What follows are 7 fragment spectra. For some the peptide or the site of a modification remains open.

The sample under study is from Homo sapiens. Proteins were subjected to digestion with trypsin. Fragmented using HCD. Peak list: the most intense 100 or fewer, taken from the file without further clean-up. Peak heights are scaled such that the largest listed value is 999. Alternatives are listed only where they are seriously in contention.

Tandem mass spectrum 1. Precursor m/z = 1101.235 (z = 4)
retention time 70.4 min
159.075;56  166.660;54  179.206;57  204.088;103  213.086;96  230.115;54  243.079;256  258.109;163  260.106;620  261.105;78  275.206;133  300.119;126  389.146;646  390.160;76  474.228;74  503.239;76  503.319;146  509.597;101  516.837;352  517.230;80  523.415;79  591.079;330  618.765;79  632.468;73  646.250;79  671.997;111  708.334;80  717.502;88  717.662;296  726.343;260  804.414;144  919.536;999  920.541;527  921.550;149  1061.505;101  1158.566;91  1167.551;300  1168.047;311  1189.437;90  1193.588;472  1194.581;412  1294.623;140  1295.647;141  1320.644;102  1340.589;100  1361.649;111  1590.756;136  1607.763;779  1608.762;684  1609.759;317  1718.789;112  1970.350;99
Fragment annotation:
275.206 y2
503.319 y4
804.414 y6
1193.588 y9
1294.623 y10
1607.763 y13
1061.505 y18++
1167.551 y20++
260.106 b2
389.146 b3
1590.756 y13-NH3
1718.789 y14-H2O
243.079 b2-NH3
213.086 internal-PD
230.115 internal-TQ
258.109 internal-QE
300.119 internal-PDS
1168.047 y20++ isotope
1194.581 y9 isotope
1608.762 y13 isotope
1609.759 y13 2nd isotope
Hits:
- MQELYGDGKDGDTQTDAGGEPDSLGQQ[+0.9840]PTDTPYEWDLDKK - tentative
- MQELYGDGKDGDTQTDAGGEPDSLGQ[+0.9840]QPTDTPYEWDLDKK - doubtful
- MQELYGDGKDGDTQTDAGGEPDSLGQQPTDTPYEWDLDKK with an M+1 precursor - doubtful

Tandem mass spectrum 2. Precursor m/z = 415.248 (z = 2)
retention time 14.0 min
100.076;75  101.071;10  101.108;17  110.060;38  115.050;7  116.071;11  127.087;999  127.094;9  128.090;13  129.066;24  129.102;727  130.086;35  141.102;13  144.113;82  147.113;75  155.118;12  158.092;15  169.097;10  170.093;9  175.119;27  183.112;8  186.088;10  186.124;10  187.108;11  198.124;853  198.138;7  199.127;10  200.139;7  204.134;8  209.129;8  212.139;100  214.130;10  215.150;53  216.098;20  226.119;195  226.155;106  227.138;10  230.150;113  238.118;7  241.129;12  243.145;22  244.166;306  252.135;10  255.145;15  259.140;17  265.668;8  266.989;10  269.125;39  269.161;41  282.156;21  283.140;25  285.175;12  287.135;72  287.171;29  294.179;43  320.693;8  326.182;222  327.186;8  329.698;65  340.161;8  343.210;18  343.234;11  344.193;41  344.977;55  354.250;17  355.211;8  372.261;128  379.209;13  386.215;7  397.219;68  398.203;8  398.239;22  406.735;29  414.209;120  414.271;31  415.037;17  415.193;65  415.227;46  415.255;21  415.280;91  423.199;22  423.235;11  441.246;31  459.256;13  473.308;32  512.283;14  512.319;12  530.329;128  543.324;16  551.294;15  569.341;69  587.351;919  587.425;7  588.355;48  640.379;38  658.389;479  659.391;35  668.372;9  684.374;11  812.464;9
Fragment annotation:
147.113 y1
244.166 y2
372.261 y3
473.308 y4
530.329 y5
265.668 y5++
587.351 y6
294.179 y6++
658.389 y7
329.698 y7++
243.145 b2
129.102 y1-H2O
130.086 y1-NH3
226.155 y2-H2O
227.138 y2-NH3
354.250 y3-H2O
512.319 y5-H2O
569.341 y6-H2O
285.175 y6-H2O++
640.379 y7-H2O
320.693 y7-H2O++
226.119 b2-NH3
282.156 b3-H2O
283.140 b3-NH3
340.161 b4-NH3
170.093 b4-H2O++
144.113 a1
215.150 a2
406.735 prec-NH3++
101.071 internal-AG-CO
115.050 internal-GG
129.066 internal-AG
186.088 internal-AGG
212.139 internal-TK-H2O
216.098 internal-GGT
230.150 internal-TK
269.161 internal-GTK-H2O
287.135 internal-AGGT
287.171 internal-GTK
344.193 internal-GGTK
101.108 Imm-K
588.355 y6 isotope
659.391 y7 isotope
Hits:
- [+43.0058]-KAGGTKPK - confident

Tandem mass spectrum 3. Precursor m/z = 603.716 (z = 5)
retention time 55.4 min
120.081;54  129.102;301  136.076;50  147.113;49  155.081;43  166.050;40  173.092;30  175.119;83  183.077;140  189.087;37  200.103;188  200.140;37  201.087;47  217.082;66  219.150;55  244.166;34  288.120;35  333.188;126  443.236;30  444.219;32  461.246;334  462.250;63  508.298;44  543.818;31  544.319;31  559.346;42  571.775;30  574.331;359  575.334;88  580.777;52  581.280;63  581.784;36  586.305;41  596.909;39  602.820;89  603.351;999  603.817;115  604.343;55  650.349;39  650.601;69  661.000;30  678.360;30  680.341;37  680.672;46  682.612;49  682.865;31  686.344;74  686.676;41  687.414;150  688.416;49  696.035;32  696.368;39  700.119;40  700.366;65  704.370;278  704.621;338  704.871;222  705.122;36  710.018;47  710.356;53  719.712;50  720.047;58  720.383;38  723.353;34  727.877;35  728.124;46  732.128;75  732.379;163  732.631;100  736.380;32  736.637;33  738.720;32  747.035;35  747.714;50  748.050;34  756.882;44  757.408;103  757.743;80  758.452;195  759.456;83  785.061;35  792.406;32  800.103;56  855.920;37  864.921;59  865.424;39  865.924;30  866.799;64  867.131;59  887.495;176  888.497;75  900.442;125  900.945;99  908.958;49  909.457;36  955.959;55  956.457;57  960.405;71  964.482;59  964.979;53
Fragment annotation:
175.119 y1
333.188 y3
461.246 y4
574.331 y5
687.414 y6
758.452 y7
887.495 y8
508.298 y9++
543.818 y10++
696.035 y18+++
719.712 y19+++
757.408 y20+++
800.103 y21+++
866.799 y23+++
200.103 b2
443.236 y4-H2O
444.219 y4-NH3
183.077 b2-NH3
955.959 b17-NH3++
288.120 internal-SEA
462.250 y4 isotope
544.319 y10++ isotope
575.334 y5 isotope
688.416 y6 isotope
696.368 y18+++ isotope
720.047 y19+++ isotope
720.383 y19+++ 2nd isotope
757.743 y20+++ isotope
759.456 y7 isotope
867.131 y23+++ isotope
888.497 y8 isotope
956.457 b17-NH3++ isotope
Hits:
- AQSEAEKLAKERQEAEEAKEALLQASR with an M+1 precursor - leaning
- AQ[+0.9840]SEAEKLAKERQEAEEAKEALLQASR - doubtful
Deamidation and a 13C precursor both add about 1 Da.

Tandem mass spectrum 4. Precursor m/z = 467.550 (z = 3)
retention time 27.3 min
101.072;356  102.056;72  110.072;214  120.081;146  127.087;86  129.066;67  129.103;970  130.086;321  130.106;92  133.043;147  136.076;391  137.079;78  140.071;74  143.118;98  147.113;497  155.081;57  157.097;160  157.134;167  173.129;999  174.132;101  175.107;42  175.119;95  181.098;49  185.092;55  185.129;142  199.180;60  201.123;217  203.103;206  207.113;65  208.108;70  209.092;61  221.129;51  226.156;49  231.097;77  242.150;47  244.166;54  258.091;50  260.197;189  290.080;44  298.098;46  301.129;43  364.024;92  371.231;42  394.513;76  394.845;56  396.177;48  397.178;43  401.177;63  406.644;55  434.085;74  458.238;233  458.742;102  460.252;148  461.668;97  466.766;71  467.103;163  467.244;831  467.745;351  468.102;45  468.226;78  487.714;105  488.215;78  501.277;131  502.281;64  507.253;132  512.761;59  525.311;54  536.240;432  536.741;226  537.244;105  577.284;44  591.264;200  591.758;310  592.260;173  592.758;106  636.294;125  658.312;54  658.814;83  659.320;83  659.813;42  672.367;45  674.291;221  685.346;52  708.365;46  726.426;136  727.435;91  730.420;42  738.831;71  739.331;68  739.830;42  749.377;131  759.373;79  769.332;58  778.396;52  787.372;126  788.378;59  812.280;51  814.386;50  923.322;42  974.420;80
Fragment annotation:
147.113 y1
260.197 y2
525.311 y4
685.346 y5
814.386 y6
974.420 y7
487.714 y7++
536.240 y8++
201.123 b2
129.103 y1-H2O
130.086 y1-NH3
371.231 y3-NH3
591.758 y9-H2O++
173.129 a2
812.280 internal-PC[+57.0215]EC[+57.0215]HQ
101.072 Imm-Q
102.056 Imm-E
110.072 Imm-H
133.043 Imm-C(cam)
130.106 y1-H2O isotope
174.132 a2 isotope
488.215 y7++ isotope
536.741 y8++ isotope
537.244 y8++ 2nd isotope
592.260 y9-H2O++ isotope
592.758 y9-H2O++ 2nd isotope
Hits:
- SLQ[+0.9840]PC[+57.0215]EC[+57.0215]HQIK - leaning
- SLQPC[+57.0215]EC[+57.0215]HQIK with an M+1 precursor - doubtful
Deamidation and a 13C precursor both add about 1 Da.

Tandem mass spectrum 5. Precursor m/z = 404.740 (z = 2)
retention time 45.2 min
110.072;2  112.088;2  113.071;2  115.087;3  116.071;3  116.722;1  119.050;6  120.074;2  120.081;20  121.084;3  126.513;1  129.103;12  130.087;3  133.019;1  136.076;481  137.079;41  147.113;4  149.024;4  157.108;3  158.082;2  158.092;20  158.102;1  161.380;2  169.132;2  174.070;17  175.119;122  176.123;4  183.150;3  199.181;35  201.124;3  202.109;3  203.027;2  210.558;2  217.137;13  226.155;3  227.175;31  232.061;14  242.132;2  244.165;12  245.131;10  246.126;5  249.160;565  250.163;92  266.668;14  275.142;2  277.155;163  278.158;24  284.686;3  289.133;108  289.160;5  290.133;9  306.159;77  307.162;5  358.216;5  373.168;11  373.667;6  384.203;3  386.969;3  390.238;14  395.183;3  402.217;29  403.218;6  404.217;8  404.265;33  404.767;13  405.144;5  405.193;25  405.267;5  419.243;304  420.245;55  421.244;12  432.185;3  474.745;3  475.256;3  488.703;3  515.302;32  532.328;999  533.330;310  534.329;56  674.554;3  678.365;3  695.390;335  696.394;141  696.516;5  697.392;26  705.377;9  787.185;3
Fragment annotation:
175.119 y1
306.159 y2
419.243 y3
532.328 y4
266.668 y4++
695.390 y5
277.155 b2
390.238 b3
157.108 y1-H2O
158.092 y1-NH3
289.133 y2-NH3
402.217 y3-NH3
515.302 y4-NH3
678.365 y5-NH3
249.160 a2
199.181 internal-II-CO
217.137 internal-IM-CO
227.175 internal-II
245.131 internal-IM
358.216 internal-IIM
112.088 Imm-R-NH3
136.076 Imm-Y
137.079 Imm-Y isotope
176.123 y1 isotope
250.163 a2 isotope
278.158 b2 isotope
290.133 y2-NH3 isotope
307.162 y2 isotope
403.218 y3-NH3 isotope
420.245 y3 isotope
533.330 y4 isotope
534.329 y4 2nd isotope
696.394 y5 isotope
697.392 y5 2nd isotope
Hits:
- LYIIMR - leaning
- LYLLMR - doubtful
These differ only by I and L, which have the same mass.

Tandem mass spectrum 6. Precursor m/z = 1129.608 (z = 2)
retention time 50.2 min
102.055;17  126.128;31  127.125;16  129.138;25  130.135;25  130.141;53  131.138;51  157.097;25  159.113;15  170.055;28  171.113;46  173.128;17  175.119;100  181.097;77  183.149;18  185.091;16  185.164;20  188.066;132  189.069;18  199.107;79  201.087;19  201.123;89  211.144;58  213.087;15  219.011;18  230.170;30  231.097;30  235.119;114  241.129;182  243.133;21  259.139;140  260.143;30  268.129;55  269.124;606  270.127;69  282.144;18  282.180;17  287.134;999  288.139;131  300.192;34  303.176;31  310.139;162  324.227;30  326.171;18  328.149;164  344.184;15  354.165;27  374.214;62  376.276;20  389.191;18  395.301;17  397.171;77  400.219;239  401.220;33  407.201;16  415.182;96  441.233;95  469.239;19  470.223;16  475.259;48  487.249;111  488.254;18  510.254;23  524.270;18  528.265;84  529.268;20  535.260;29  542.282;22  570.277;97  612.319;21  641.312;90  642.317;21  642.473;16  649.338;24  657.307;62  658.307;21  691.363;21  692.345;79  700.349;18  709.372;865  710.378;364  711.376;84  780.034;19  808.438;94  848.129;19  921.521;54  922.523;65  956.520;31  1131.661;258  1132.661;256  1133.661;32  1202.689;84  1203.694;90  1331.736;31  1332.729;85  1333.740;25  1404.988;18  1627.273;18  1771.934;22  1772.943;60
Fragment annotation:
175.119 y1
303.176 y2
374.214 y3
475.259 y4
612.319 y5
709.372 y6
808.438 y7
921.521 y8
1131.661 y10
1202.689 y11
1331.736 y12
188.066 b2
287.134 b3
400.219 b4
487.249 b5
691.363 y6-H2O
692.345 y6-NH3
170.055 b2-H2O
269.124 b3-H2O
469.239 b5-H2O
259.139 a3
157.097 internal-SP-CO
171.113 internal-PT-CO
173.128 internal-IS-CO
181.097 internal-PT-H2O
183.149 internal-PI-CO
185.091 internal-SP
199.107 internal-PT
201.087 internal-EA
201.123 internal-IS
211.144 internal-PI
213.087 internal-TE-H2O
231.097 internal-TE
235.119 internal-PH
243.133 internal-EL
282.180 internal-API
300.192 internal-SVI
310.139 internal-PTE-H2O
324.227 internal-PIL
328.149 internal-PTE
407.201 internal-PHTA
415.182 internal-SPTE
441.233 internal-PTEL
535.260 internal-PHTAQ
570.277 internal-PTELE
641.312 internal-PTELEA
102.055 Imm-E
189.069 b2 isotope
260.143 a3 isotope
270.127 b3-H2O isotope
288.139 b3 isotope
401.220 b4 isotope
488.254 b5 isotope
642.317 internal-PTELEA isotope
710.378 y6 isotope
711.376 y6 2nd isotope
1132.661 y10 isotope
1133.661 y10 2nd isotope
1203.694 y11 isotope
Hits:
- [+43.0058]-GSVISPTELEAPILVPHTAQR - confident

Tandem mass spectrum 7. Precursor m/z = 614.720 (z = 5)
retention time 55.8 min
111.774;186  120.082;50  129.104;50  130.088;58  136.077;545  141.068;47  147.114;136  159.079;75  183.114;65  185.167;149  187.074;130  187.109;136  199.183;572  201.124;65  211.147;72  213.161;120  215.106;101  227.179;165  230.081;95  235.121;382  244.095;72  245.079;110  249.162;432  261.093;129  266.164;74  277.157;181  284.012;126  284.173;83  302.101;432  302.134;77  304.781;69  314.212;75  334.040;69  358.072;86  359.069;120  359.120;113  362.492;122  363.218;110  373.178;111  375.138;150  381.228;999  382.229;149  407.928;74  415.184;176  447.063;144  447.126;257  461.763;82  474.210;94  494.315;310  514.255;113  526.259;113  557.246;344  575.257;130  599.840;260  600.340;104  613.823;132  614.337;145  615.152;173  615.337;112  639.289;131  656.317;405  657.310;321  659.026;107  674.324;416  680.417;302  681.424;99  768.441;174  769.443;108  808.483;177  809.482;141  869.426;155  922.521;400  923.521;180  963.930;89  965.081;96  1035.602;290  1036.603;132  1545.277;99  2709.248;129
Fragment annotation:
147.114 y1
284.173 y2
381.228 y3
494.315 y4
680.417 y6
808.483 y8
922.521 y9
461.763 y9++
1035.602 y10
599.840 y11++
261.093 b2
375.138 b3
474.210 b4
575.257 b5
674.324 b6
129.104 y1-H2O
130.088 y1-NH3
266.164 y2-H2O
363.218 y3-H2O
557.246 b5-H2O
656.317 b6-H2O
141.068 internal-AS-H2O
159.079 internal-AS
183.114 internal-VT-H2O
185.167 internal-VL-CO
187.074 internal-GE
187.109 internal-SV
201.124 internal-VT
211.147 internal-LP
213.161 internal-VL
215.106 internal-DV
235.121 internal-PH
244.095 internal-EN
245.079 internal-ED
249.162 internal-LY-CO
277.157 internal-LY
302.101 internal-GED
314.212 internal-TVL
415.184 internal-LGED
136.077 Imm-Y
382.229 y3 isotope
600.340 y11++ isotope
681.424 y6 isotope
809.482 y8 isotope
923.521 y9 isotope
1036.603 y10 isotope
Hits:
- MENVTVLGEDVIVN[+0.9840]DELYLNGASVLPHK - fairly confident
- MENVTVLGEDVIVNDELYLNGASVLPHK with an M+1 precursor - doubtful
Deamidation and a 13C precursor both add about 1 Da.